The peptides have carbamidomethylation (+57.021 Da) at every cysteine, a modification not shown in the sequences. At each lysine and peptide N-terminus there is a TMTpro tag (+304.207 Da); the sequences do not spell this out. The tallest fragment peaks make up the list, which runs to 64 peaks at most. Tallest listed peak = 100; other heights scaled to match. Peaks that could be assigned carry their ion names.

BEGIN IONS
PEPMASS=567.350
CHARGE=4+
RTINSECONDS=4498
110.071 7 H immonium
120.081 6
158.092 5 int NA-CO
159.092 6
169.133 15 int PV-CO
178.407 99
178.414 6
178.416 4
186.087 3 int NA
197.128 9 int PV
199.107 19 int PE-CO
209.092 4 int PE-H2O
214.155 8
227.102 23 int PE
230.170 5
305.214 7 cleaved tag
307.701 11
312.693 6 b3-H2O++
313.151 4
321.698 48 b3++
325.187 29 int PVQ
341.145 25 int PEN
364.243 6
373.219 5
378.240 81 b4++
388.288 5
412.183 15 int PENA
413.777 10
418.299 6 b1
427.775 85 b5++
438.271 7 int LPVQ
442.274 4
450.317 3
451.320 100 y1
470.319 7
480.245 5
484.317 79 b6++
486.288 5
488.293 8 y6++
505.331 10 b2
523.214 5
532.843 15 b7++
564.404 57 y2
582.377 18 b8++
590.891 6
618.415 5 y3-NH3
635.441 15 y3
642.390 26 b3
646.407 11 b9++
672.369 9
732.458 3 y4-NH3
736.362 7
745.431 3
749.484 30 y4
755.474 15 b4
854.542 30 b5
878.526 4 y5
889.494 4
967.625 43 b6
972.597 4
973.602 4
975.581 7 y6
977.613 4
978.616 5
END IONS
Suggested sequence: ISHLVLPVQPENALK - 0.99
Modifications: only the fixed ones
Chemical formula: C92[13C]14H178N22[15N]4O27
Calculated monoisotopic mass: 2265.3706 Da
Explained intensity: 78%
Backbone bonds with an ion: 14 of 14
Protein match: Torsin-1A-interacting protein 1 (TOR1AIP1, Q5JTV8)
Species: Homo sapiens
Neutral mass: 2265.371 Da
Stretches of unproven order: none

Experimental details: The sample was sourced from Homo sapiens. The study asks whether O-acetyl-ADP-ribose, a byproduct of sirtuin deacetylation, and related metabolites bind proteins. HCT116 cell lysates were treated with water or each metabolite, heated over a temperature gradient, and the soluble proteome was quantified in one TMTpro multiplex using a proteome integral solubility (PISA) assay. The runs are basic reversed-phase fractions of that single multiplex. Experimental condition: strain: HCT116; material: cell lysate; extract: soluble fraction after 48-58 °C heat gradient; multiplexed treatments: water control, O-acetyl-ADP-ribose, ADP-ribose, nicotinamide, NAD, AMP (1 mM each). The sample was digested using trypsin. Peptides were fragmented with HCD and the spectra were recorded on Orbitrap Fusion Lumos.